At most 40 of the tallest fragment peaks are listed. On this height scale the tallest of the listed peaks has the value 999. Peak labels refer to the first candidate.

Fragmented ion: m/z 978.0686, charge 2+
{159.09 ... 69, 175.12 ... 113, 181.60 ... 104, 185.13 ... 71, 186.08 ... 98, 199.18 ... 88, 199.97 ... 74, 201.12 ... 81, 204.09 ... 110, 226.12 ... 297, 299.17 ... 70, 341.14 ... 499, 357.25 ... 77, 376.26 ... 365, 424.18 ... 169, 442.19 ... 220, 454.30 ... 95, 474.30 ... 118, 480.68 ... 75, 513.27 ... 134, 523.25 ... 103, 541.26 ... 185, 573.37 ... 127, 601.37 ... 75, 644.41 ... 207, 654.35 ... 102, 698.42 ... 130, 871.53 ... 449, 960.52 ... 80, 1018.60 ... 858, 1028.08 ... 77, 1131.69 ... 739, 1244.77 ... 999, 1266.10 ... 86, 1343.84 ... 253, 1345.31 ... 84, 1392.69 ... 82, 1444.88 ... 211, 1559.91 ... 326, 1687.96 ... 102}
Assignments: 175.12 is y1 +R, 474.30 is y4 +VLS, 573.37 is y5 +V, 644.41 is y6 +A, 871.53 is y8 +NI, 1018.60 is y9 +F, 1131.69 is y10 +L, 1244.77 is y11 +L, 1343.84 is y12 +V, 1444.88 is y13 +T, 1559.91 is y14 +D, 1687.96 is y15 +Q, 185.13 is internal IA, 201.12 is internal TV, 226.12 is internal PQ, 299.17 is internal NIA, 341.14 is internal PQD, 442.19 is internal PQDT, 541.26 is internal PQDTV, 654.35 is internal PQDTVL
Best candidate: VAPQDTVLLFNIAVVLSR
Certainty: 99%
Error: -1.3 ppm | Explained intensity: 73% | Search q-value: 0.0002 | Source protein: Ctr9, isoform A (Ctr9, Q7K0X3) | Residues: 746-763 | Taxon: Drosophila melanogaster | Measured neutral mass: 1954.123 Da

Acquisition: Taxonomy: Drosophila melanogaster. Conditions of this sample: material: ovary; genotype: transgenic Zucchini-TurboID; treatment: bait: Zucchini-TurboID; extract: streptavidin-enriched biotinylated peptides. Protein cleavage by trypsin. The instrument in this experiment was Orbitrap Eclipse; ions were fragmented by HCD.